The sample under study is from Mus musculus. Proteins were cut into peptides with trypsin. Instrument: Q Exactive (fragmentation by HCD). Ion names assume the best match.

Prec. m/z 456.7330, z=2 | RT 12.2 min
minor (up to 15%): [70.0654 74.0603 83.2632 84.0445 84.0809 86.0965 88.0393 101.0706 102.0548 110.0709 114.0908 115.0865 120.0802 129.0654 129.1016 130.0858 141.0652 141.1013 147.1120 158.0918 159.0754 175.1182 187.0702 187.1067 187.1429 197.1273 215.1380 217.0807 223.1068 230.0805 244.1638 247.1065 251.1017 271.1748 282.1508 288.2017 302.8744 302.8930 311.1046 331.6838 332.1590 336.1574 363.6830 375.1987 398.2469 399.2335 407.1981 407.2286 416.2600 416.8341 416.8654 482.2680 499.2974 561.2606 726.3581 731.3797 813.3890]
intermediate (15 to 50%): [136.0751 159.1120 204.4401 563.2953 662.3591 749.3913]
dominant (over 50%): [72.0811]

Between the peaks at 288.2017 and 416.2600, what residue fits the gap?
Peak-to-peak difference 128.0583; matches glutamine (Q), residue mass 128.0586.

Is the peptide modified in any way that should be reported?
Yes. The peptide carries the following: oxidation on M4.

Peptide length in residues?
Length: 7 residues.

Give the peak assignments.
72.0811	Imm-V
136.0751	Imm-Y
749.3913	y6-CH4SO
662.3591	y5-CH4SO
159.1120	a2
563.2953	y4
416.2600	y3
86.0965	Imm-L/I
499.2974	y4-CH4SO
223.1068	int SY-CO
175.1182	y1
813.3890	y6
187.1067	b2
726.3581	y5
363.6830	y5^2+
331.6838	y5-CH4SO^2+
288.2017	y2
399.2335	y3-NH3
84.0445	Imm-Q-NH3
158.0918	y1-NH3
375.1987	y6-CH4SO^2+
311.1046	int YM(ox)
332.1590	b3-H2O
101.0706	Imm-Q
251.1017	int SY
271.1748	y2-NH3
407.1981	y6^2+
282.1508	y4^2+
398.2469	y3-H2O
561.2606	b5-CH4SO

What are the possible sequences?
VSYM(ox)QLR
Est. probability: 99%